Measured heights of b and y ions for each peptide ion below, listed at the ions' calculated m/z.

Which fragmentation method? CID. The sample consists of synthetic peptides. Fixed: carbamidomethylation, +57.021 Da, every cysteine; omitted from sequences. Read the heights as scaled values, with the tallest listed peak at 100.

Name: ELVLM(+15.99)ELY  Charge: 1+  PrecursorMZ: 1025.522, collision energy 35
571.243,5.0 y4;
602.322,13.0 b5;
684.327,9.0 y5;
731.364,30.0 b6;
783.396,4.0 y6;
844.448,100.0 b7

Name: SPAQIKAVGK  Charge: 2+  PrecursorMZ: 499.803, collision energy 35
147.113,3.0 y1;
185.092,18.0 b2;
204.134,25.0 y2;
251.671,2.0 y5++;
256.129,10.0 b3;
303.203,11.0 y3;
313.187,3.0 b6++;
348.706,5.0 b7++;
372.242,4.0 y7++;
374.240,34.0 y4;
384.188,39.0 b4;
407.761,100.0 y8++;
426.751,13.0 b9++;
456.287,72.0 y9++;
615.419,51.0 y6;
625.367,12.0 b6;
696.404,7.0 b7;
743.477,60.0 y7;
795.472,49.0 b8;
814.515,32.0 y8;
852.494,12.0 b9

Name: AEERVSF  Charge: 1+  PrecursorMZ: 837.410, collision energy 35
486.231,12.0 b4;
508.288,18.0 y4;
585.299,4.0 b5;
637.330,100.0 y5;
672.331,9.0 b6

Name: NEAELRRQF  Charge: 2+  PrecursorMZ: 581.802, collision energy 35
244.093,12.0 b2;
294.145,1.0 y2;
315.130,7.0 b3;
360.219,41.0 y5++;
424.741,3.0 y6++;
435.233,24.0 b7++;
444.173,15.0 b4;
450.246,10.0 y3;
460.259,100.0 y7++;
499.262,11.0 b8++;
524.780,5.0 y8++;
557.257,1.0 b5;
713.358,6.0 b6;
719.431,4.0 y5;
869.459,4.0 b7

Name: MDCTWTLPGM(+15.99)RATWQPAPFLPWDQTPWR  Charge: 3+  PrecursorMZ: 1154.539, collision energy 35
458.251,3.0 y3;
543.262,2.0 y8++;
559.299,1.0 y4;
599.804,2.0 y9++;
687.357,6.0 y5;
694.232,2.0 b5;
721.864,13.0 y11++;
757.383,1.0 y12++;
795.280,1.0 b6;
802.384,3.0 y6;
805.909,20.0 y13++;
862.373,3.0 b14++;
869.939,4.0 y14++;
908.364,7.0 b7;
926.402,8.0 b15++;
962.978,2.0 y15++;
974.929,1.0 b16++;
988.464,4.0 y7;
1005.417,2.0 b8;
1010.447,12.0 b17++;
1013.502,2.0 y16++;
1049.021,1.0 y17++;
1058.974,2.0 b18++;
1062.438,3.0 b9;
1085.516,43.0 y8;
1127.071,8.0 y18++;
1132.508,2.0 b19++;
1189.050,8.0 b20++;
1198.600,7.0 y9;
1200.589,3.0 y19++;
1209.474,2.0 b10;
1229.100,1.0 y20++;
1237.576,2.0 b21++;
1277.626,100.0 y21++;
1334.168,13.0 y22++;
1345.669,2.0 y10;
1365.575,1.0 b11;
1384.692,17.0 y23++;
1388.130,1.0 b23++;
1436.612,2.0 b12;
1442.722,24.0 y11;
1452.159,1.0 b24++;
1477.732,6.0 y24++;
1502.683,3.0 b25++;
1513.759,2.0 y12;
1537.660,2.0 b13;
1610.811,14.0 y13;
1723.739,5.0 b14;
1851.797,6.0 b15

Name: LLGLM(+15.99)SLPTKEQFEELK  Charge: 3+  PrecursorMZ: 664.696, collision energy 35
227.175,2.0 b2;
284.197,1.0 b3;
518.282,1.0 y4;
624.827,6.0 y10++;
681.369,1.0 y11++;
724.885,6.0 y12++;
744.432,2.0 b7;
798.403,8.0 y13++;
854.945,2.0 y14++;
866.945,2.0 b15++;
883.456,100.0 y15++;
922.452,1.0 y7;
939.998,8.0 y16++

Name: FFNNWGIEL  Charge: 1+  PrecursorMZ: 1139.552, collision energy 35
523.230,5.0 b4;
617.329,22.5 y5;
709.309,57.5 b5;
731.372,12.5 y6;
766.331,12.5 b6;
845.415,100.0 y7;
879.415,67.5 b7;
992.484,10.0 y8;
1008.457,60.0 b8

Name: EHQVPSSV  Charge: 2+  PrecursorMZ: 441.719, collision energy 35
205.118,12.0 y2;
267.109,1.0 b2;
292.150,3.0 y3;
377.198,2.0 y7++;
383.180,19.0 b7++;
389.203,100.0 y4;
395.167,2.0 b3;
488.271,1.0 y5;
494.236,94.0 b4;
591.289,4.0 b5;
678.321,14.0 b6;
765.353,19.0 b7

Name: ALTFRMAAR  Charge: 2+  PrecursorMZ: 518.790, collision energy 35
175.119,41.6 y1;
185.128,15.6 b2;
246.156,7.8 y2;
286.176,11.7 b3;
302.671,3.9 y5++;
317.193,13.0 y3;
360.697,1.3 b6++;
376.205,14.3 y6++;
396.215,6.5 b7++;
426.729,23.4 y7++;
431.734,6.5 b8++;
433.245,2.6 b4;
448.234,63.6 y4;
483.271,14.3 y8++;
589.346,32.5 b5;
604.335,3.9 y5;
720.386,9.1 b6;
751.403,3.9 y6;
791.423,29.9 b7;
852.451,5.2 y7;
862.460,100.0 b8

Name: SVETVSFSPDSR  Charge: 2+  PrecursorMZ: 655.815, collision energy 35
262.151,5.0 y2;
316.150,3.0 b3;
417.198,5.0 b4;
474.231,29.0 y4;
498.243,37.0 y9++;
516.266,18.0 b5;
561.263,54.0 y5;
562.765,16.0 y10++;
603.298,11.0 b6;
708.331,28.0 y6;
750.367,10.0 b7;
795.363,100.0 y7;
837.399,12.0 b8;
894.432,9.0 y8;
995.479,8.0 y9;
1049.479,2.0 b10;
1124.522,5.0 y10

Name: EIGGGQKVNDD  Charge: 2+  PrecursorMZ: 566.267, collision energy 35
243.134,16.0 b2;
249.072,44.0 y2;
300.155,10.0 b3;
357.177,6.0 b4;
363.115,52.0 y3;
385.214,8.0 b8++;
388.183,4.0 y7++;
414.198,6.0 b5;
416.693,4.0 y8++;
442.235,18.0 b9++;
445.204,56.0 y9++;
462.183,14.0 y4;
499.749,100.0 b10++;
501.746,20.0 y10++;
542.257,38.0 b6;
590.278,32.0 y5;
670.352,10.0 b7;
718.337,20.0 y6;
769.420,30.0 b8;
775.358,14.0 y7;
832.380,8.0 y8;
883.463,22.0 b9;
889.401,92.0 y9;
998.490,22.0 b10

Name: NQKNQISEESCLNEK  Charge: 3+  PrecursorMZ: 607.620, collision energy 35
243.109,17.3 b2;
276.155,9.3 y2;
307.156,8.0 b5++;
332.160,9.3 y5++;
363.698,45.3 b6++;
371.204,6.7 b3;
375.676,9.3 y6++;
390.198,42.7 y3;
407.214,16.0 b7++;
440.197,12.0 y7++;
471.736,28.0 b8++;
485.247,12.0 b4;
503.282,25.3 y4;
504.719,12.0 y8++;
536.257,60.0 b9++;
548.235,36.0 y9++;
579.773,45.3 b10++;
613.305,20.0 b5;
659.788,24.0 b11++;
663.313,29.3 y5;
668.806,8.0 y11++;
716.330,32.0 b12++;
726.389,45.3 b6;
750.345,81.3 y6;
773.352,28.0 b13++;
789.875,100.0 y13++;
813.421,12.0 b7;
837.873,33.3 b14++;
853.904,13.3 y14++;
879.388,44.0 y7;
942.464,5.3 b8;
1008.430,24.0 y8;
1071.506,4.0 b9;
1095.462,54.7 y9;
1158.539,1.3 b10;
1208.546,2.7 y10